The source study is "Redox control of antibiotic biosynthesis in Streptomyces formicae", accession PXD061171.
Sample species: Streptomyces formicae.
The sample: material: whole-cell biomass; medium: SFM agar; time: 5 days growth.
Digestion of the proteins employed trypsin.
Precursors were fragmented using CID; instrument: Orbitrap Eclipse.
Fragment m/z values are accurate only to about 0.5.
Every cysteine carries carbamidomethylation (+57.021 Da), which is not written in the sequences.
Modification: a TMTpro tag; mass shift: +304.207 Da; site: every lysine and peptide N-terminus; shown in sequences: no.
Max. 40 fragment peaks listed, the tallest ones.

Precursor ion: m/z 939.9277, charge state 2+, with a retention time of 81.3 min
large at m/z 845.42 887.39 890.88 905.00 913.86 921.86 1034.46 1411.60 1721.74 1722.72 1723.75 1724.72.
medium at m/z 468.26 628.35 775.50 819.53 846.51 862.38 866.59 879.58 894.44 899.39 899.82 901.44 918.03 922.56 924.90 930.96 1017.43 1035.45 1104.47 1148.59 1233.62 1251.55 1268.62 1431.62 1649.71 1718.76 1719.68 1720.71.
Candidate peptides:
1. YCFSGDSFYWSR (high)
PTMs: only the fixed ones | Formula: C81[13C]7H116N18[15N]2O24S | Monoisotopic mass: 1877.8368 Da | Mass error: +2.2 ppm | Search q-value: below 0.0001 | Source protein: Metallo-beta-lactamase superfamily hydrolase (KY5_7885c, A0A291QN49) | Residues: 204-215 | Protein's organism: Streptomyces formicae | Observed mass: 1877.841 Da
Assigned peaks: y6 (845.42), y8 (1017.43), y9 (1104.47), y10 (1251.55), y11 (1411.60), b1 (468.26), b2 (628.35), b3 (775.50), b4 (862.38), b6 (1034.46), b8 (1268.62), b9 (1431.62), y10-H2O (1233.62), b5-H2O (901.44), p-H2O++ (930.96), y6 iso1 (846.51), b6 iso1 (1035.45)